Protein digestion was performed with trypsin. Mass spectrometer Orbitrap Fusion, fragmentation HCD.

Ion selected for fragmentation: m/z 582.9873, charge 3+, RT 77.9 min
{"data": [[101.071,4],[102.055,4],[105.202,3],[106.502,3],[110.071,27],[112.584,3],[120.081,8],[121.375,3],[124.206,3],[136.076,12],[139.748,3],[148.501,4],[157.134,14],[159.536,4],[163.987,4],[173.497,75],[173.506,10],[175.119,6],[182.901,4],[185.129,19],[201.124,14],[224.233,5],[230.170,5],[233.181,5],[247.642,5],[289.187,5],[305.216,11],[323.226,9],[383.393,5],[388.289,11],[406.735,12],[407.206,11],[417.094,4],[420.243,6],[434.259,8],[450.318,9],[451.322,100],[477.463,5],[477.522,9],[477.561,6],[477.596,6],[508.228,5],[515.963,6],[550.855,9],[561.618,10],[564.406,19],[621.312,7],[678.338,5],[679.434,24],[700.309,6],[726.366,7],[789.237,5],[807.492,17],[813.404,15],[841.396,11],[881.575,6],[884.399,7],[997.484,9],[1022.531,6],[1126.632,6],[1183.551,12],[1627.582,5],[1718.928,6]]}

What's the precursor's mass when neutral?
Applying (m/z − 1.00728) × 3 yields 1745.940 Da.

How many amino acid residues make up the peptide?
Length: 14 residues.

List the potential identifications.
LANNAHGYVGADLK(+304.21)
Confidence: 99%

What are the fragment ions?
| m/z | ion |
|---|---|
| 451.322 | y1 +K(+304.21) |
| 564.406 | y2 +L |
| 679.434 | y3 +D |
| 807.492 | y5 +GA |
| 185.129 | b2 +LA |
| 621.312 | b6 |
| 678.338 | b7 +G |
| 841.396 | b8 +Y |
| 997.484 | b10 +VG |
| 1183.551 | b12 +AD |
| 157.134 | a2 |
| 813.404 | a8 |
| 110.071 | imm H |
| 136.076 | imm Y |
| 305.216 | cleaved tag |

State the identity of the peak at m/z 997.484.
At m/z 997.484: b10, corresponding to the first 10 residues (LANNAHGYVG), charge 1+.

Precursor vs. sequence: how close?
Taking 582.9868 as the calculated m/z, the error equals +0.9 ppm.

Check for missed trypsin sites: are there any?
No site was missed.

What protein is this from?
ATPase family gene 2 protein homolog A (Afg2a, Q3UMC0), residues 552 to 565.